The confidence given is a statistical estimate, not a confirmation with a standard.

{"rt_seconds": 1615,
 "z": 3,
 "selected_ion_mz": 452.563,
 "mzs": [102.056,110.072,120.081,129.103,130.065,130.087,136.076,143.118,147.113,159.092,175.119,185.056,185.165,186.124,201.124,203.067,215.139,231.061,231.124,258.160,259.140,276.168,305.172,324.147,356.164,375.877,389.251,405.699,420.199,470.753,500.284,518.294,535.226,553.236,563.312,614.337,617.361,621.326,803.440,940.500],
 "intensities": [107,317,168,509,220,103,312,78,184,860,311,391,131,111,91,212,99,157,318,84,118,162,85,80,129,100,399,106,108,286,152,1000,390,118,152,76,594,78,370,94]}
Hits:
  DDGKHWVELTR 99%
Modifications: none; Formula: C59H90N18O19; Calculated mass: 1354.6630 Da; Explained intensity: 66%; Cleavages seen: 8 of 10; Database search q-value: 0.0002; Protein: Uncharacterized protein LOC116300735 (LOC116300735, A0A6P8IFK0); Precursor neutral mass: 1354.667 Da
Explained peaks: 102.056 = immonium E, 110.072 = immonium H, 159.092 = immonium W, 175.119 = y1, 186.124 = y3-H2O²⁺, 203.067 = a2, 215.139 = int(LT), 231.061 = b2, 259.140 = y2-NH3, 276.168 = y2, 324.147 = int(HW), 375.877 = y9³⁺, 389.251 = y3, 470.753 = y7²⁺, 500.284 = y4-H2O, 518.294 = y4, 535.226 = b5-H2O, 553.236 = b5, 563.312 = y9²⁺, 617.361 = y5, 803.440 = y6, 940.500 = y7

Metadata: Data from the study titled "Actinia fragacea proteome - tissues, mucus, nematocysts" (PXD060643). Sample origin: Actinia fragacea. Sample conditions: extract: SDT buffer protein extract, trypsin digest. Proteins were subjected to digestion with trypsin. Tandem mass spectra were obtained on Q Exactive HF by means of HCD fragmentation.